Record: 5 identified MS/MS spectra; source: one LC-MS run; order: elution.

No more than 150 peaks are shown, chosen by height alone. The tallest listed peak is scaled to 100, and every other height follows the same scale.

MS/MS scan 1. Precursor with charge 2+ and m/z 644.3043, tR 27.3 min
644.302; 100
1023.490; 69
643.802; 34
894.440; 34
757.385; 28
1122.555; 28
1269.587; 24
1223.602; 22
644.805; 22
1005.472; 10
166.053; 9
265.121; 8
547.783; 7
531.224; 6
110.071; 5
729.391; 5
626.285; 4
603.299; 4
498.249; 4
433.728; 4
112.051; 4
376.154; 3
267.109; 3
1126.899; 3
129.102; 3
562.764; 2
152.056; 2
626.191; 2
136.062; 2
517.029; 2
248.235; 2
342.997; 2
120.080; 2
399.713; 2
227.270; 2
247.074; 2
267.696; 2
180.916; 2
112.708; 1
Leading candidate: EADRTAIHEVM(+15.99) (good)
Monoisotopic mass: 1286.5925 Da
Share of listed intensity explained: 71%
From protein: DNA replication licensing factor MCM7 (MCM7, P33993)
Protein positions: 452-462
Fragment ions: y1 166.053 | y2 265.121 | y4 531.224 | b7 757.385 | b8 894.440 | b9 1023.490 | b10 1122.555 | y3-H2O 376.154 | b6-H2O 626.285 | b9-H2O 1005.472 | a7 729.391 | parent²⁺ 644.302 | internal-HE 267.109 | immonium H 110.071 | parent²⁺ iso1 644.805

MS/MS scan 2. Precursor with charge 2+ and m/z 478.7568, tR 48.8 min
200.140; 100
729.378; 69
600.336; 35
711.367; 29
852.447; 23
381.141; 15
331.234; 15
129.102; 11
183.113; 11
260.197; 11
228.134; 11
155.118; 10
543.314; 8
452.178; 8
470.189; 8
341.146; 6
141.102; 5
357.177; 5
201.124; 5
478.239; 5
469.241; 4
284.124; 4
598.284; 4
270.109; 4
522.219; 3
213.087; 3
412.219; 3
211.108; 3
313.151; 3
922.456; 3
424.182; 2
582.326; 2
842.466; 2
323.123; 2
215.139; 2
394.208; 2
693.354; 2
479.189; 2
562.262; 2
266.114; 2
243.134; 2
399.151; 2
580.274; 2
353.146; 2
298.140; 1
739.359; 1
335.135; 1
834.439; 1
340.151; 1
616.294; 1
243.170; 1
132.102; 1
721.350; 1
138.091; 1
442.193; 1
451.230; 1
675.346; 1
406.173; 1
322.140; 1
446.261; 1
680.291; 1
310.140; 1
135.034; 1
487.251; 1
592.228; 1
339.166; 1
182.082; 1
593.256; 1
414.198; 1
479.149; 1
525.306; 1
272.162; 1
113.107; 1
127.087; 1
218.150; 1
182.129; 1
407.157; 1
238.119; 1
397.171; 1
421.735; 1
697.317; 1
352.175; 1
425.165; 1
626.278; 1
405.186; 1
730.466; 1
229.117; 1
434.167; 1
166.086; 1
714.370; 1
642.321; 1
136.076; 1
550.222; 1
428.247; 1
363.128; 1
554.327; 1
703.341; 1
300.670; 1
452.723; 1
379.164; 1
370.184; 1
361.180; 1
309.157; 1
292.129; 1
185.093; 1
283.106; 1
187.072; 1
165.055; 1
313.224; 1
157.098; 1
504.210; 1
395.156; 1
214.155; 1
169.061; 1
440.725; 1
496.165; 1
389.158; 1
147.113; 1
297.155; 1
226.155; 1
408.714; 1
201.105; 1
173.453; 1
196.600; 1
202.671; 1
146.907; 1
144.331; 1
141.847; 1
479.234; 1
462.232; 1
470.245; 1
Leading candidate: NIEGPDAKL (firm)
Monoisotopic mass: 955.4975 Da
Share of listed intensity explained: 67%
From protein: Neuroblast differentiation-associated protein AHNAK (AHNAK, Q09666)
Fragment ions: y1 132.102 | y2 260.197 | y3 331.234 | y4 446.261 | y5 543.314 | y5²⁺ 272.162 | y6 600.336 | y6²⁺ 300.670 | y7 729.378 | y8 842.466 | y8²⁺ 421.735 | b2 228.134 | b3 357.177 | b4 414.198 | b6 626.278 | b7 697.317 | y2-NH3 243.170 | y3-H2O 313.224 | y4-H2O 428.247 | y5-H2O 525.306 | y6-H2O 582.326 | y7-H2O 711.367 | b2-NH3 211.108 | b3-H2O 339.166 | b3-NH3 340.151 | b4-NH3 397.171 | b7-NH3 680.291 | a2 200.140 | a6 598.284 | internal-EG-H2O 169.061 | internal-PD-CO 185.093 | internal-EG 187.072 | internal-PD 213.087 | internal-IE-CO 215.139 | internal-IE 243.134 | internal-EGP-H2O 266.114 | internal-GPD 270.109 | internal-EGP 284.124 | internal-GPDA 341.146 | internal-EGPD 399.151 | internal-PDAK 412.219

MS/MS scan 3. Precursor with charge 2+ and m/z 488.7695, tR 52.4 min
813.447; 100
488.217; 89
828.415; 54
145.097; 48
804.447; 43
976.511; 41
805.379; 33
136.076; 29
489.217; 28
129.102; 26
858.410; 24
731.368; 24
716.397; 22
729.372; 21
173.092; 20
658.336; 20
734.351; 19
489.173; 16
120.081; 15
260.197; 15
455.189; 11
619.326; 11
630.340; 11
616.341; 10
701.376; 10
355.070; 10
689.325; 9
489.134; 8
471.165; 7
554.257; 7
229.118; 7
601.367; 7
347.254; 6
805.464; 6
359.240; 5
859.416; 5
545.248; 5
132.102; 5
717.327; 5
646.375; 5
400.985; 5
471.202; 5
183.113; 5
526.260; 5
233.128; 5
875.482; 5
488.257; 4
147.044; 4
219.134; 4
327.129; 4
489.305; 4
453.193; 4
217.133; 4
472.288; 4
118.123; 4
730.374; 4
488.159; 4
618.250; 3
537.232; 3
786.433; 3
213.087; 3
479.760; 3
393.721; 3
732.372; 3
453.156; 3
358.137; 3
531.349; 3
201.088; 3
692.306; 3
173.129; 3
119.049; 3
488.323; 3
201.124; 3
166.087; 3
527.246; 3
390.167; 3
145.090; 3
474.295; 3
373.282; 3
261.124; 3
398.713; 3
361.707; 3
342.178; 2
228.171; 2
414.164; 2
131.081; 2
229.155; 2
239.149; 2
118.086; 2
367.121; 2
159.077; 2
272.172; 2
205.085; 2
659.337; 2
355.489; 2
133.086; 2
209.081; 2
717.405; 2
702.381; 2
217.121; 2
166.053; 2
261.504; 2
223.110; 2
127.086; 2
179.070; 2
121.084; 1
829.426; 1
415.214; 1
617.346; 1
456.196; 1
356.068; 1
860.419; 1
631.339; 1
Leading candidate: TASADGTIKL (firm)
Monoisotopic mass: 975.5237 Da
Share of listed intensity explained: 20%
From protein: Transducin beta-like protein 3 (TBL3, Q12788)
Protein positions: 538-547
Fragment ions: y1 132.102 | y2 260.197 | y3 373.282 | y5 531.349 | y6 646.375 | y8 804.447 | y9 875.482 | b2 173.092 | y8-H2O 786.433 | y8-H2O²⁺ 393.721 | b9-NH3 828.415 | a2 145.097 | parent-H2O²⁺ 479.760 | b9-NH3 iso1 829.426
Likely co-fragmented peptide: YPDNQVKL, 2+, precursor 488.76. Ions: b2 261.124 | y5 601.367 | b5 618.250 | y6 716.397 | y7 813.447

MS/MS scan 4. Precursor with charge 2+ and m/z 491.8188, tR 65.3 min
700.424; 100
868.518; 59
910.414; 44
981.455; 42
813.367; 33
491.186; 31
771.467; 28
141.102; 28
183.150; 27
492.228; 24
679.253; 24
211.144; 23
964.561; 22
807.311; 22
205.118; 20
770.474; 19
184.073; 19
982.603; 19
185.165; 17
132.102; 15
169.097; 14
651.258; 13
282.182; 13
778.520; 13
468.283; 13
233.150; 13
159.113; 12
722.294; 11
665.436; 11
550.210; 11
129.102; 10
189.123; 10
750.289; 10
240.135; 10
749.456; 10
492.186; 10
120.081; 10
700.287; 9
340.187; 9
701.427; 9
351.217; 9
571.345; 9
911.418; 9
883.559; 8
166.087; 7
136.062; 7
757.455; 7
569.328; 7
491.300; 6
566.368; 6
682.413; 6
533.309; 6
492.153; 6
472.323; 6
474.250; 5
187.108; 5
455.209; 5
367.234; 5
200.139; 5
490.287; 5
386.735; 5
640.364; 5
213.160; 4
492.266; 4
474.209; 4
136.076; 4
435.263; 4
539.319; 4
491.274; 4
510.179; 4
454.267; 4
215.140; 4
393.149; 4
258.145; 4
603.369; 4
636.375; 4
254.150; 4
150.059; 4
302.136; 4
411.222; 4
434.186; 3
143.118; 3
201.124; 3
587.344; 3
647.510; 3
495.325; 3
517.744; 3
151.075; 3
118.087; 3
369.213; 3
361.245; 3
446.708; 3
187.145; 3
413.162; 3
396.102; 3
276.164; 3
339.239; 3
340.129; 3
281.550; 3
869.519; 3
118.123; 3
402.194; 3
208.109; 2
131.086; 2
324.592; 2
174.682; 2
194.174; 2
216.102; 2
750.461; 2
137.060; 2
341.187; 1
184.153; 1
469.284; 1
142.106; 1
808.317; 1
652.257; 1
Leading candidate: VLAKPGVISV (good)
Monoisotopic mass: 981.6223 Da
Share of listed intensity explained: 11%
From protein: Collagen alpha-3(VI) chain (COL6A3, P12111)
Protein positions: 3165-3174
Fragment ions: y1 118.087 | y2 205.118 | y6 571.345 | y8 770.474 | y9 883.559 | b2 213.160 | b6 566.368 | b7 665.436 | b8 778.520 | y2-H2O 187.108 | y7-NH3 682.413 | a2 185.165
Likely co-fragmented peptide: LPAPIEKTI, 2+, precursor 491.30. Ions: y1 132.102 | b2 211.144 | y2 233.150 | b3 282.182 | y3 361.245 | y4 490.287 | y5 603.369 | y6 700.424 | b7 749.456 | y8 868.518

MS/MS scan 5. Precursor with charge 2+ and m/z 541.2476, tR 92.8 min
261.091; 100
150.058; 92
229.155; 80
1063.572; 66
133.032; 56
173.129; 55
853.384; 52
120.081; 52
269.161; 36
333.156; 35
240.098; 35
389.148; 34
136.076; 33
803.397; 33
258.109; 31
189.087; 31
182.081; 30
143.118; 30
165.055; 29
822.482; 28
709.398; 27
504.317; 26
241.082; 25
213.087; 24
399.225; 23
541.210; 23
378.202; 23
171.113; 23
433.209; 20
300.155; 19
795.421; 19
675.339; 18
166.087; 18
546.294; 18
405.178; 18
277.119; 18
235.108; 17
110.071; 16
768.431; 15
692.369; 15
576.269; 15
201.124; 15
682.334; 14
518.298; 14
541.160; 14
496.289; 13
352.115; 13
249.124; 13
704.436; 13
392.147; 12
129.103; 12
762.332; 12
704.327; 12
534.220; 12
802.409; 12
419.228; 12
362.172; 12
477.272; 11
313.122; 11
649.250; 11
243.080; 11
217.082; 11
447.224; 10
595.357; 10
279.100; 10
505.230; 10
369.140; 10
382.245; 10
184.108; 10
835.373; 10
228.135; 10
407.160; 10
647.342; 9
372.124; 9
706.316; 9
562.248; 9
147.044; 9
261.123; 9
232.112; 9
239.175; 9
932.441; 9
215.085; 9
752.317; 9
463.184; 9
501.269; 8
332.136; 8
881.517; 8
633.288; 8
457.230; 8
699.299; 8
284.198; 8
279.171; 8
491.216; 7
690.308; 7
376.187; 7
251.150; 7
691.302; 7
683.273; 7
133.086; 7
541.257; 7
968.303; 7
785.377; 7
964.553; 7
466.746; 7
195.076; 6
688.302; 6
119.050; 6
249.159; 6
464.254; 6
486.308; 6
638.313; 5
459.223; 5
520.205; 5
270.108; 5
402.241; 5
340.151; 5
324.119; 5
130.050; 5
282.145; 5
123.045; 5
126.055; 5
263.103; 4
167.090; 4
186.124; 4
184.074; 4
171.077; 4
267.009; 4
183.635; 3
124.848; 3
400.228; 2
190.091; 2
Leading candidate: VALDFEQEM (firm)
Monoisotopic mass: 1080.4798 Da
Share of listed intensity explained: 28%
Fragment ions: y1 150.058 | y2 279.100 | y3 407.160 | y5 683.273 | b2 171.113 | b3 284.198 | b4 399.225 | b5 546.294 | b6 675.339 | b7 803.397 | b8 932.441 | y2-H2O 261.091 | y3-H2O 389.148 | b7-H2O 785.377 | a2 143.118 | a5 518.298 | a6 647.342 | internal-ALD 300.155 | internal-LDF 376.187 | internal-DFE 392.147 | internal-FEQ 405.178 | internal-ALDF 447.224 | internal-LDFE 505.230 | internal-DFEQ 520.205 | internal-FEQE 534.220 | immonium F 120.081 | b4 iso1 400.228
Likely co-fragmented peptide: QMLNVNIHL, 2+, precursor 541.30. Ions: y2 269.161 | y3 382.245 | y4 496.289 | y5 595.357 | y6 709.398 | y7 822.482

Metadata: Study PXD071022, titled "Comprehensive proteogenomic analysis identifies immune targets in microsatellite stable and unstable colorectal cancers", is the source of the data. The specimen is from Homo sapiens. Sample conditions: material: primary tumor tissue (rectum); clinical group: rectum adenocarcinoma; extract: HLA class I peptides (W6/32 immunoprecipitation). Digestion enzyme: none used. Mass spectrometer used: Orbitrap Ascend.